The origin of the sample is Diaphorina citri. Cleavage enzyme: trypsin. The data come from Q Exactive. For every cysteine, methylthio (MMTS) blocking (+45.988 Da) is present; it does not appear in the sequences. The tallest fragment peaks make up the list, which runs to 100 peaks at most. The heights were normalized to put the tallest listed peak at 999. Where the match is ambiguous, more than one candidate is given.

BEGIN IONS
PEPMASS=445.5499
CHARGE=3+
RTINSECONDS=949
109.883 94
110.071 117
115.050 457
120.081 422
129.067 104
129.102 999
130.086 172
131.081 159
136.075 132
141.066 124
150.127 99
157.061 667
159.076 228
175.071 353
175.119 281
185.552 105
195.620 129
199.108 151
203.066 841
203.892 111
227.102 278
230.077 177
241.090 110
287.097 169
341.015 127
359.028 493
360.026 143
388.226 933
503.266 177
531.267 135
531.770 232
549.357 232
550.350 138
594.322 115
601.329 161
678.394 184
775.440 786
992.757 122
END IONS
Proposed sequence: SDAGGGDPEFVKR
Match confidence: very strong
Elemental formula: C56H87N17O21
Error: +1.2 ppm
Bond coverage: 6 of 12
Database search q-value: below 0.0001
Species: Diaphorina citri
What each peak is: 120.08: immonium F | 175.07: a2 | 175.12: y1 | 203.07: b2 | 230.08: int. GGD | 287.10: int. GGGD | 388.23: y6(2+) | 531.27: y10(2+) | 549.36: y4 | 678.39: y5 | 775.44: y6